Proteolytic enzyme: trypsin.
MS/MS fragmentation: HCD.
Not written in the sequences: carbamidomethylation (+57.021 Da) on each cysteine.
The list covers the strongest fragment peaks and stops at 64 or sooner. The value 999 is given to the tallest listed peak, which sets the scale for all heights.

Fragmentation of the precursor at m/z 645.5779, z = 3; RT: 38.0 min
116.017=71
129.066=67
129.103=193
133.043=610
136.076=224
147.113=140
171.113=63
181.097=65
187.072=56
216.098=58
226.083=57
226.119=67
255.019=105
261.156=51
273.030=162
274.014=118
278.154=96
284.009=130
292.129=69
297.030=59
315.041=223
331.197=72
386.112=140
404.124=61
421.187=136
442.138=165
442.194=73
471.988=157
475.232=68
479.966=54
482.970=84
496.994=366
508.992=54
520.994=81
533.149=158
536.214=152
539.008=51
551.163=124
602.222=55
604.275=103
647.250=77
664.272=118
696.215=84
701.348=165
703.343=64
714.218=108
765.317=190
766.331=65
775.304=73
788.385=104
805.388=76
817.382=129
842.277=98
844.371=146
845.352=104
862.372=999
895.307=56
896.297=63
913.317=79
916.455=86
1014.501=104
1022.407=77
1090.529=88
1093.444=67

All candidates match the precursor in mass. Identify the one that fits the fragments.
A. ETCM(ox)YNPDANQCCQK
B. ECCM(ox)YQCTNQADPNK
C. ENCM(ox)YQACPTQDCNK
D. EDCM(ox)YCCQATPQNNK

C. Ion matches (b and y): 1 for A, 2 for B, 14 for C and 3 for D.

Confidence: 99%
Annotated peaks: y1-H2O+ (129.103); imm(C(cam)) (133.043); imm(Y) (136.076); y1+ (147.113); a2+ (216.098); b2-H2O+ (226.083); y2+ (261.156); YQ internal (292.129); b3-H2O+ (386.112); b3+ (404.124); y3+ (421.187); PTQD internal (442.194); b4-H2O+ (533.149); y4+ (536.214); b4+ (551.163); PTQDC internal (602.222); y5-NH3+ (647.250); y5+ (664.272); b5-H2O+ (696.215); b5+ (714.218); y6+ (765.317); b6+ (842.277); y7-H2O+ (844.371); y7-NH3+ (845.352); y7+ (862.372); b7-H2O+ (895.307); b7-NH3+ (896.297); b7+ (913.317); y8+ (1022.407); y9+ (1093.444)